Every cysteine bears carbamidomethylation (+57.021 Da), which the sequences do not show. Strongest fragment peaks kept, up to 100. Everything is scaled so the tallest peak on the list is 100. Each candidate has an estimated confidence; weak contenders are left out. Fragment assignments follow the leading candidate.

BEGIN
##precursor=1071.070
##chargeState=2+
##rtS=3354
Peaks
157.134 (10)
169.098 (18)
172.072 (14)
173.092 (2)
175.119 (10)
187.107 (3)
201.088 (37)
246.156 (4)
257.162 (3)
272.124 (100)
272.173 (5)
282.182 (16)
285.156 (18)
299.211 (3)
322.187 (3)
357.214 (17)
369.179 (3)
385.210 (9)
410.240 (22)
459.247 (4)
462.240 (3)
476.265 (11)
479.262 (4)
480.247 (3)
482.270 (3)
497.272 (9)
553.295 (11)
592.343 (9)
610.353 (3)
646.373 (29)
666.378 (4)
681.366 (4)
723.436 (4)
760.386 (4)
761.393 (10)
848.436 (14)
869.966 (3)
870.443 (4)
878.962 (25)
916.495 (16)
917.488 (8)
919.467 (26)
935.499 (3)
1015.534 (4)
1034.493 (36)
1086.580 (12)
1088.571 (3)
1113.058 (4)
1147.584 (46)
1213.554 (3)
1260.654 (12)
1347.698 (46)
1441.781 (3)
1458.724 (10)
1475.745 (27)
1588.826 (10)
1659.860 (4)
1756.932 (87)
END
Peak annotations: y1 +R (175.119), y2 +A (246.156), y4 +MV (476.265), y6 +GI (646.373), y7 +D (761.393), y8 +S (848.436), y9 +A (919.467), y10 +D (1034.493), y11 +L (1147.584), y12 +I (1260.654), y13 +S (1347.698), y14 +Q (1475.745), y15 +L (1588.826), y16 +A (1659.860), y17 +P (1756.932), y17²⁺ (878.962), y18²⁺ +I (935.499), b2 +AE (201.088), b3 +A (272.124), b4 +I (385.210), b5 +P (482.270), b6 +A (553.295), b7 +L (666.378), y4-NH3 (459.247), y14-NH3 (1458.724), y17-H2O²⁺ (869.966), y17-NH3²⁺ (870.443), a2 (173.092), a4 (357.214), internal PA (169.098), internal AIP (282.182), internal PALQ (410.240), internal PALQS (497.272), internal PALQSI (610.353)
Candidate peptides: {"AEAIPALQSILDASDGIMVAR": "99%"}
Formula: C92H157N25O31S; Calculated mass: 2140.1198 Da; Intensity explained: 82%; Backbone bonds with an ion: 17 of 20; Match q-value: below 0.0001; Measured neutral mass: 2140.125 Da; Residues the ladder does not order: A1-E2, G16-I17, M18-V19

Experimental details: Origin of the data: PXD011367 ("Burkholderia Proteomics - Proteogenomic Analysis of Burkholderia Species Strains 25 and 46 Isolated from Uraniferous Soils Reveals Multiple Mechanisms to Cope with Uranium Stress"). The sample originates from Burkholderia sp. H5.7(2011). The sample: strain: SRS-46; genome: SAMN08567954; material: cells; treatment: untreated (no uranium); dose: 0 µM uranium; time: 1 day; medium: 4 M medium with 0.04% yeast extract. Digestion protease: trypsin. What were the spectra measured on? Q Exactive.